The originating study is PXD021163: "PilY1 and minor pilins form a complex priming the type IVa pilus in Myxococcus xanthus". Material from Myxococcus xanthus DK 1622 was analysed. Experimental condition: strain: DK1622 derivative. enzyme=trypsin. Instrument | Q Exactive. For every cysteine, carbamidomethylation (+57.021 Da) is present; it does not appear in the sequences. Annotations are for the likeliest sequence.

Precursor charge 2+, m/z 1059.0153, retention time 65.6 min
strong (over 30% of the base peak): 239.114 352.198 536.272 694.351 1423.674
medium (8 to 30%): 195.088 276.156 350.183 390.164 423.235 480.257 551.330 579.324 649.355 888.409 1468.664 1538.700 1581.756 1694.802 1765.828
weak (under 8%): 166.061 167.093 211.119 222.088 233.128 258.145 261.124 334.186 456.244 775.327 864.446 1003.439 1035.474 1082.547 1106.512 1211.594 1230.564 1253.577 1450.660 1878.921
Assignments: 276.156 -> y2, 536.272 -> y4, 649.355 -> y5, 864.446 -> y7, 1082.547 -> y9, 1211.594 -> y10, 1423.674 -> y12, 1538.700 -> y13, 1694.802 -> y15, 1765.828 -> y16, 1878.921 -> y17, 239.114 -> b2, 352.198 -> b3, 423.235 -> b4, 480.257 -> b5, 579.324 -> b6, 694.351 -> b7, 1035.474 -> b10, 1106.512 -> b11, 1253.577 -> b12, 1468.664 -> b14, 1581.756 -> b15, 258.145 -> y2-18, 334.186 -> b3-18, 1450.660 -> b14-18, 211.119 -> a2, 551.330 -> a6, 233.128 -> int(PY-28), 261.124 -> int(PY), 390.164 -> int(PYE)
Likeliest peptide: THLAGVDPDEAFSQIPYEK
How sure: confident, 99%
Close rivals: n/a
Formula: C95H141N23O32
Stretches of unproven order: T1-H2, P8-D9, S13-Q14, P16-Y17, E18-K19